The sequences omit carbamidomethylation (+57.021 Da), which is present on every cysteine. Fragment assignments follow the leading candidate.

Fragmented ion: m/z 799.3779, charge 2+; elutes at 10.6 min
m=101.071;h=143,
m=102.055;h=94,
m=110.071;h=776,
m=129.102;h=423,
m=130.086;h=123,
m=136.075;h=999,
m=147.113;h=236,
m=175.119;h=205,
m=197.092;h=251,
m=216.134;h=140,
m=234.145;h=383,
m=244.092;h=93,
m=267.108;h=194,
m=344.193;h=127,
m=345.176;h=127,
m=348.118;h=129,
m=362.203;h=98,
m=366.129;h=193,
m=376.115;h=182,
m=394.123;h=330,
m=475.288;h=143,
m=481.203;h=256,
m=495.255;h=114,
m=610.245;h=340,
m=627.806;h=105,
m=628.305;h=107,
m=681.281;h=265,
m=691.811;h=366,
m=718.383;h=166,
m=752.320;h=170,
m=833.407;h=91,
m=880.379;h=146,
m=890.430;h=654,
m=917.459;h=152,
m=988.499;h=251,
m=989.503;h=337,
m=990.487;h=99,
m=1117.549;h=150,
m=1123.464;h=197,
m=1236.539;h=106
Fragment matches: 147.11 = y1 +K, 234.15 = y2 +S, 362.20 = y3 +Q, 475.29 = y4 +L, 917.46 = y8, 988.50 = y9 +A, 1117.55 = y10 +E, 627.81 = y11++ +H, 481.20 = b4, 610.25 = b5 +E, 681.28 = b6 +A, 752.32 = b7 +A, 880.38 = b8 +Q, 1123.46 = b10 +QD, 1236.54 = b11 +L, 129.10 = y1-H2O, 130.09 = y1-NH3, 216.13 = y2-H2O, 344.19 = y3-H2O, 345.18 = y3-NH3, 197.09 = b2-H2O, 244.09 = int. QD, 267.11 = int. EH, 101.07 = Q immonium, 102.06 = E immonium, 110.07 = H immonium, 628.31 = y11++ 13C
Best match: [Acetyl]-TAEHEAAQQDLQSK
ID confidence: near certain
PTMs: acetylation on the N-terminus | Bond coverage: 10 of 13 | Source protein: Kinectin (KTN1, Q86UP2) | Species: Homo sapiens | Measured neutral mass: 1596.741 Da

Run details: Organism(s): Homo sapiens. Sample details: run type: fraction series; material: post-mortem brain tissue; clinical group: dementia; fraction: ERLIC fraction 12. Peptides were generated by digestion with trypsin. Frag. method: HCD.